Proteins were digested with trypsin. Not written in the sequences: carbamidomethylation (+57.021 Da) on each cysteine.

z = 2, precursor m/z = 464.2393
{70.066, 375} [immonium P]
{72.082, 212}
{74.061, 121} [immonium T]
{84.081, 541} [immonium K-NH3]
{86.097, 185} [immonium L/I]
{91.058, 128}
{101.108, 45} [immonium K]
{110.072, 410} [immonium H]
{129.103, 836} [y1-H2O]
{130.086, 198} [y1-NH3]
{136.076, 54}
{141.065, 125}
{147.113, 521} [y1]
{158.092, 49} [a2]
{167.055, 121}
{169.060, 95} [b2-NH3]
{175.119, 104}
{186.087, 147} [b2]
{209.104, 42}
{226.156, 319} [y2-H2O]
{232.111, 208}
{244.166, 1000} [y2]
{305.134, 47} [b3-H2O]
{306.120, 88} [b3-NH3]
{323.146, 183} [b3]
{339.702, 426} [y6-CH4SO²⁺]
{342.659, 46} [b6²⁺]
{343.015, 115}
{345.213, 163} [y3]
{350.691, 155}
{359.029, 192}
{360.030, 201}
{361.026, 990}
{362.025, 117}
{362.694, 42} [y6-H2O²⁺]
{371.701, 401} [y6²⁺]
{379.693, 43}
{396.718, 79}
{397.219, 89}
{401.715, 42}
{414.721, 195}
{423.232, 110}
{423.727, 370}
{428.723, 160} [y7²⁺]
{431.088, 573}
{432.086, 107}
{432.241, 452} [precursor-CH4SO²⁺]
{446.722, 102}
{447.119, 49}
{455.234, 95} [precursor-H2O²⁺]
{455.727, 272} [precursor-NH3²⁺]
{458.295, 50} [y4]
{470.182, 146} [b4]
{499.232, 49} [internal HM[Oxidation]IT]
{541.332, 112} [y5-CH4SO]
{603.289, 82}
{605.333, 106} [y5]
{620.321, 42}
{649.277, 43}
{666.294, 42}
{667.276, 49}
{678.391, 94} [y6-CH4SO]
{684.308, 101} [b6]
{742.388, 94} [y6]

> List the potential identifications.
ANHM[Oxidation]ITPK
Conf.: secure

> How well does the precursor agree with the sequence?
The calculated m/z equals 464.2395; accordingly, the error equals -0.4 ppm.

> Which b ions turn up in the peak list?
b2, b3, b4 and b6.

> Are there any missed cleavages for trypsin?
There are none.

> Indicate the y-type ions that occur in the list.
y1, y2, y3, y4, y5, y6 and y7.